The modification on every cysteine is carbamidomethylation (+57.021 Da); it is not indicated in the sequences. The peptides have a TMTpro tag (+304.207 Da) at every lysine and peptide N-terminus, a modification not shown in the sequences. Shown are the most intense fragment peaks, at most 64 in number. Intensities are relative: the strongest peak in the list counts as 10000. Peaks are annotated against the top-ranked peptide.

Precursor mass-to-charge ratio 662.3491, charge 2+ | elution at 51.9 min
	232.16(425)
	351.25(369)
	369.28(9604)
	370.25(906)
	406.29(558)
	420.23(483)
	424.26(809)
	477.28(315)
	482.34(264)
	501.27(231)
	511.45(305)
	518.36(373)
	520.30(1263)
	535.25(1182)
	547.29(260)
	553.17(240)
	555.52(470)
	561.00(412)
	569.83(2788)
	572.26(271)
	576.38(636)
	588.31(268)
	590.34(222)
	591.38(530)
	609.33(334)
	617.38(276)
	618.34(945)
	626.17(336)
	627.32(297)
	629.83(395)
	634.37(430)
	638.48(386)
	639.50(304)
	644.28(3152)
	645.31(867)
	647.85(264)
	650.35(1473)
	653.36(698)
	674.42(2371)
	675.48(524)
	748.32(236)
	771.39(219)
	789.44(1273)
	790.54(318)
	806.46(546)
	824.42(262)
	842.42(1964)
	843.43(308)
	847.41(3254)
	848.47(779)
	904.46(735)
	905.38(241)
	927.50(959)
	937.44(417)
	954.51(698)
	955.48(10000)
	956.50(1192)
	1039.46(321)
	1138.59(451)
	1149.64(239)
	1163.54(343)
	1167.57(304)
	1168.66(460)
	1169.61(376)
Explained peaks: 369.28 y3+ | 789.44 y7+ | 406.29 b1+ | 535.25 b2+ | 955.48 b6+ | 1149.64 b8+ | 351.25 y3-H2O+ | 771.39 y7-H2O+ | 618.34 b3-H2O+ | 937.44 b6-H2O+ | 927.50 a6+ | 653.36 p-H2O++ | 370.25 y3+ M+1 | 790.54 y7+ M+1 | 956.50 b6+ M+1
ID: TETTMSPPR [0.80]; else TETTSMPPR [0.05]
The peaks leave doubt about the order of one residue pair.
Measured neutral mass: 1322.684 Da

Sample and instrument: Biological source: Homo sapiens. Recorded for this sample: material: retina (macular punch inferior to fovea); mixed in multiplex: post-mortem interval 12 h and 18 h, 7 donors; fraction: high pH fraction 17% acetonitrile. Digestion protease: trypsin. Acquired on Orbitrap Eclipse with CID. Expect fragment mass errors of up to 0.5 m/z.